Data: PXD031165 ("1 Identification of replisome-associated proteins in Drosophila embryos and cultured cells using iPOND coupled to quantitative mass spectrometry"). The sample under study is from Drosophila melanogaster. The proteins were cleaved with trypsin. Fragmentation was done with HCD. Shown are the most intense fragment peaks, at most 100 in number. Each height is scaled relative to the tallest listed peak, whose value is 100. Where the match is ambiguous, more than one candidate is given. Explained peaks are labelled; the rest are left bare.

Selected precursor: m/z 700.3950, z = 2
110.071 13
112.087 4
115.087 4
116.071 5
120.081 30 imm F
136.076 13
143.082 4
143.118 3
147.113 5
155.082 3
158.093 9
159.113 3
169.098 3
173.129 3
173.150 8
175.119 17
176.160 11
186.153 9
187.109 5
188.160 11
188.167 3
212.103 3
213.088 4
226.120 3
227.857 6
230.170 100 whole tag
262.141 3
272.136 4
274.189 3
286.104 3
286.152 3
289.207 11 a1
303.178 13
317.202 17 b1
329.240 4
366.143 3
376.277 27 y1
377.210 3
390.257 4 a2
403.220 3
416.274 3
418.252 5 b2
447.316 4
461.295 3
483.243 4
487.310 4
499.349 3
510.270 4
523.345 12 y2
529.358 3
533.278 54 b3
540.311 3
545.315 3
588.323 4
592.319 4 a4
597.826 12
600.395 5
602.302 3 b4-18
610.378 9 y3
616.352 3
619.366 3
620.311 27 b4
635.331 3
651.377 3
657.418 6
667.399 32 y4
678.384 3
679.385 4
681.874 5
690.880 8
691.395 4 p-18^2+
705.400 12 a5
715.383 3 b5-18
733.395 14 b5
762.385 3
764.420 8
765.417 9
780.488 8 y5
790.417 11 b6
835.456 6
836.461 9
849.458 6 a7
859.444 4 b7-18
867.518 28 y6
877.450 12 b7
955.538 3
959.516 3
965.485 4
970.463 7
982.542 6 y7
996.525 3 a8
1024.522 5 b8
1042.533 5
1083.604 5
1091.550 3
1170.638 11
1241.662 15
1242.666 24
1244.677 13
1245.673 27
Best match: [TMT6plex]-STDSIGSFK[TMT6plex]
Reliability: very strong
Other possibilities: nothing close
Modified residues: a TMT 6/10/11-plex tag on the N-terminus and a TMT 6/10/11-plex tag on K9 | Precursor mass error: -0.4 ppm | Matched intensity: 51% | Cleavages seen: 8 of 8 | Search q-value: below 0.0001 | Observed mass: 1398.775 Da